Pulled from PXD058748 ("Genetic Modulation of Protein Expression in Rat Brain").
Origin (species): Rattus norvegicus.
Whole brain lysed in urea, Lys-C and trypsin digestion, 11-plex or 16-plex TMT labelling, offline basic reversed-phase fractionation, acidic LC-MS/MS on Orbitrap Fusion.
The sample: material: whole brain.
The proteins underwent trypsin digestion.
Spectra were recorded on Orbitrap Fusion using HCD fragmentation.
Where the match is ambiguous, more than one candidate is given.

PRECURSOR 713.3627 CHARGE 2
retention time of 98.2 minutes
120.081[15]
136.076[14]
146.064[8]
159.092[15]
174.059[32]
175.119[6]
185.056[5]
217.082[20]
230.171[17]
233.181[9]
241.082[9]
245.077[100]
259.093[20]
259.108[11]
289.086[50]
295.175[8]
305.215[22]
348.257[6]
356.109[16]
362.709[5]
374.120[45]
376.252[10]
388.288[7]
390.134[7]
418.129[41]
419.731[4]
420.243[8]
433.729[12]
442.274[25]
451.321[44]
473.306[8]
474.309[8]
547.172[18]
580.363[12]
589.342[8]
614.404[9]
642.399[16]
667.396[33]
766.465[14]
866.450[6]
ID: (ac)-MDEEIVSEK(tmtpro)
Probability: 99%
Modified residues: acetylation on the N-terminus and a TMTpro tag on K9; Formula: C54[13C]7H101N11[15N]2O23S; Error: +5.5 ppm; Explained intensity: 47%; Bond coverage: 8 of 8; Precursor neutral mass: 1424.711 Da
Labelled peaks:
| m/z | ion |
|---|---|
| 146.064 | a1 |
| 174.059 | b1 |
| 289.086 | b2 |
| 305.215 | cleaved tag |
| 356.109 | internal-DEE-H2O |
| 374.120 | internal-DEE |
| 390.134 | a3 |
| 418.129 | b3 |
| 451.321 | y1 |
| 547.172 | b4 |
| 580.363 | y2 |
| 667.396 | y3 |
| 766.465 | y4 |